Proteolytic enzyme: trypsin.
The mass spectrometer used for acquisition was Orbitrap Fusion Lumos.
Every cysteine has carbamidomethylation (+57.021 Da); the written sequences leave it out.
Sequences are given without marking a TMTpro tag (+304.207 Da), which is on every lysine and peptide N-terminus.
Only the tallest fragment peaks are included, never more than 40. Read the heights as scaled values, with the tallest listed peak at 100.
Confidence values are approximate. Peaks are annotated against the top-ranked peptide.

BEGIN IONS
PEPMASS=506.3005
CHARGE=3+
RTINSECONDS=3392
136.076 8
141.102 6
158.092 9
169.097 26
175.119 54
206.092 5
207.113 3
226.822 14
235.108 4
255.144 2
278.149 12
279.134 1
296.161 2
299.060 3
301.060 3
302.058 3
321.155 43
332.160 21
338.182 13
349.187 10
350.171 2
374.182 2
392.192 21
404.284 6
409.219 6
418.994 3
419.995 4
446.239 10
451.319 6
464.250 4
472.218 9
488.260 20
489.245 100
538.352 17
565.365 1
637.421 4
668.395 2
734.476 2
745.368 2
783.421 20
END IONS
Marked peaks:
136.08  Y immonium
404.28  b1
451.32  y1
538.35  y2
637.42  y3
668.40  b3
734.48  y4
783.42  b4
First choice: VTYDPVSK, probability 90%
Chemical formula: C57[13C]14H115N11[15N]4O20
Calculated monoisotopic mass: 1515.8794 Da
Intensity explained: 13%
Observed mass: 1515.880 Da